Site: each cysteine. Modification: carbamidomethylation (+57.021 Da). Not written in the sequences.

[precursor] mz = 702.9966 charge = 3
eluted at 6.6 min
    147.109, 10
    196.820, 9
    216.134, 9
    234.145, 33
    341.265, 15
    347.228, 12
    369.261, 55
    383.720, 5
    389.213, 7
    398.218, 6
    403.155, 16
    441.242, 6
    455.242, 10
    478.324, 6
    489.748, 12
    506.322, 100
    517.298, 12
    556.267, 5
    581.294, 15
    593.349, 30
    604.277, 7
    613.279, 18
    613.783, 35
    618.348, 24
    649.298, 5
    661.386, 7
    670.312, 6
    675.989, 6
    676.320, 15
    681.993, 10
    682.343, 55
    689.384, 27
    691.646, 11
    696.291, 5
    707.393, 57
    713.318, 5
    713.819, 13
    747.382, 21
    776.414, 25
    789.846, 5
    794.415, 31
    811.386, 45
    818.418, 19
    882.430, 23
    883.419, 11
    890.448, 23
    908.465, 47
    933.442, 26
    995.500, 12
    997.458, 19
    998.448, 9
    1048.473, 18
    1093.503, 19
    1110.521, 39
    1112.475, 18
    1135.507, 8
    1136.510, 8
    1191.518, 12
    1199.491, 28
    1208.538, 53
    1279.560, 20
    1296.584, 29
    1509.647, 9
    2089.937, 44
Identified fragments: y2-H2O (216.134), y2 (234.145), a3 (341.265), y3 (347.228), b3 (369.261), internal-SNSN (403.155), a4 (478.324), b4 (506.322), y5-CH4SO (517.298), y5 (581.294), b5 (593.349), b11-H2O++ (604.277), b11++ (613.279), y6-CH4SO (618.348), y6 (682.343), b6-H2O (689.384), b6 (707.393), b13++ (713.318), y7-CH4SO (747.382), b7-H2O (776.414), b7 (794.415), y7 (811.386), y8-CH4SO (818.418), y8 (882.430), b8-H2O (890.448), b8 (908.465), b9 (995.500), y9 (997.458), y10-CH4SO (1048.473), b10-NH3 (1093.503), b10 (1110.521), y10 (1112.475), y11-CH4SO (1135.507), y11-CH4SO isotope (1136.510), y11 (1199.491), b11-NH3 (1208.538), b12-NH3 (1279.560), b12 (1296.584), b14-NH3 (1509.647)
Putative peptide: RLVHSNSNSDDAETSM[+15.9949]ISK
Assignment confidence: 99%
Alternative assignments: none
Modified residues: oxidation on M16; Formula: C83H139N27O35S; Calculated mass: 2105.9648 Da; Precursor error: +1.5 ppm; Matched intensity: 78%; Backbone bonds with an ion: 14 of 18; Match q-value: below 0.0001; Stretches of unproven order: R1-V3, S15-M16, S18-K19

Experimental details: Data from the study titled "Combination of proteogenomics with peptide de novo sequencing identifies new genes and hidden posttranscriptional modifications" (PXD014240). The sample was taken from Sordaria macrospora. Sample details: strain: R19027 (wild type); genotype: wild type; genome: PRJNA391581; material: mycelium; time: 7 days; medium: BMM liquid medium; method: trypsin digestion, pH 8. Digestion protease: trypsin.